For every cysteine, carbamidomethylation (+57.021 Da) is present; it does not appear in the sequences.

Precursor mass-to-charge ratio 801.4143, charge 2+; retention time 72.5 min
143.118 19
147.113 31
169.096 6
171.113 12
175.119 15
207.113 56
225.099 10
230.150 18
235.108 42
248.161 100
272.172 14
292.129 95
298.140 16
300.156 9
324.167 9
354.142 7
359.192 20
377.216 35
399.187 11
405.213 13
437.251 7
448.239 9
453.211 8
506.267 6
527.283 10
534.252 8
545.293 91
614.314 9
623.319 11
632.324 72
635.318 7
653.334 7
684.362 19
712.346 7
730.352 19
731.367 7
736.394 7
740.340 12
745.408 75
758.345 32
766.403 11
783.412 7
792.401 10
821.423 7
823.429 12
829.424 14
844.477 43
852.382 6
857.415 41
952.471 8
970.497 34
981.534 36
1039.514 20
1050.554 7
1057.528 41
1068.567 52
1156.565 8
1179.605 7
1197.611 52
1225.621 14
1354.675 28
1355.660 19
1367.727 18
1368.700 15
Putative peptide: AYGIESHVLSPAETK [99%]
Chemical formula: C71H112N18O24
Monoisotopic mass: 1600.8097 Da
Intensity explained: 86%
Cleavages seen: 13 of 14
Protein match: Sarcosine dehydrogenase, mitochondrial (Sardh, Q64380)
Protein positions: 175-189
Protein's organism: Rattus norvegicus
Neutral mass: 1600.814 Da
Fragment assignments: 143.118 GI-CO internal; 147.113 y1+; 169.096 PA internal; 171.113 GI internal; 207.113 a2+; 225.099 SH internal; 230.150 y2-H2O+; 235.108 b2+; 248.161 y2+; 292.129 b3+; 298.140 PAE internal; 300.156 GIE internal; 324.167 SHV internal; 354.142 ESH internal; 359.192 y3-H2O+; 377.216 a4+; 399.187 PAET internal; 405.213 b4+; 437.251 SHVL internal; 448.239 y4+; 453.211 ESHV internal; 527.283 y5-H2O+; 534.252 b5+; 545.293 y5+; 614.314 y6-H2O+; 632.324 y6+; 684.362 y13++; 730.352 a7+; 740.340 b7-H2O+; 745.408 y7+; 758.345 b7+; 792.401 precursor-H2O++; 829.424 a8+; 844.477 y8+; 857.415 b8+; 970.497 b9+; 981.534 y9+; 1039.514 b10-H2O+; 1050.554 y10-H2O+; 1057.528 b10+; 1068.567 y10+; 1179.605 y11-H2O+; 1197.611 y11+; 1225.621 b12+; 1367.727 y13+

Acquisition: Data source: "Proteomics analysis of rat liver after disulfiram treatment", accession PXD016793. Sample origin: Rattus norvegicus. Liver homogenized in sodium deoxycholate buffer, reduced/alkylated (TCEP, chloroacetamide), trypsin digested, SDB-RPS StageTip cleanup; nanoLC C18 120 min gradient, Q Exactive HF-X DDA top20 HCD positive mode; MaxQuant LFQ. The sample: strain: Sprague-Dawley; material: liver; treatment: disulfiram; dose: 100 mg/kg body weight; medium: standard diet; time: 12 weeks. Digested with trypsin. For these spectra the fragmentation method was HCD.